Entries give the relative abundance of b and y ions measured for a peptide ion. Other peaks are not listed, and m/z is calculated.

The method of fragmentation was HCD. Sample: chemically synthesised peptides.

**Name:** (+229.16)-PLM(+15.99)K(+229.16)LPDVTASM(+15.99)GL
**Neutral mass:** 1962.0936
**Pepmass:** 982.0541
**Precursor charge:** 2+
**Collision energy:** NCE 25
336.159 11% = y3
423.191 17% = y4
440.307 10% = b2
494.228 9% = y5
587.342 7% = b3
595.276 16% = y6
635.386 99% = b7 2+
684.920 32% = b8 2+
694.344 17% = y7
735.444 41% = b9 2+
770.962 78% = b10 2+
814.478 58% = b11 2+
887.996 100% = b12 2+
906.424 52% = y9
916.507 51% = b13 2+
944.600 11% = b4
1019.508 9% = y10
1057.684 56% = b5
1269.764 22% = b7
1368.833 16% = b8
1376.766 4% = y11
1469.880 9% = b9
1523.801 3% = y12
1540.917 11% = b10

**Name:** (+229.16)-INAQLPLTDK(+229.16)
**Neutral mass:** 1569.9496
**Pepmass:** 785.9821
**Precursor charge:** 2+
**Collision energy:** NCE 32
343.254 34% = b1
376.276 77% = y1
401.747 1% = y5 2+
457.297 23% = b2
458.289 5% = y6 2+
491.303 12% = y2
528.334 22% = b3
592.350 16% = y3
656.393 70% = b4
705.434 5% = y4
769.477 70% = b5
802.487 100% = y5
866.530 2% = b6
915.571 19% = y6
979.614 5% = b7
1043.630 6% = y7
1080.661 3% = b8
1114.667 7% = y8
1195.688 16% = b9
1228.710 16% = y9

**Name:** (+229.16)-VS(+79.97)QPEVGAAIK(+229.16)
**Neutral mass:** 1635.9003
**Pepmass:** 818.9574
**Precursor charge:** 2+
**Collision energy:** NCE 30
329.239 70% = b1
376.276 91% = y1
489.360 32% = y2
496.237 20% = b2
507.313 4% = y8 2+
560.397 25% = y3
624.296 17% = b3
631.434 10% = y4
688.456 52% = y5
787.524 28% = y6
850.391 6% = b5
916.567 5% = y7
949.459 10% = b6
1006.481 3% = b7
1013.619 100% = y8
1077.518 5% = b8
1141.678 21% = y9
1148.555 5% = b9
1261.639 7% = b10
1308.676 4% = y10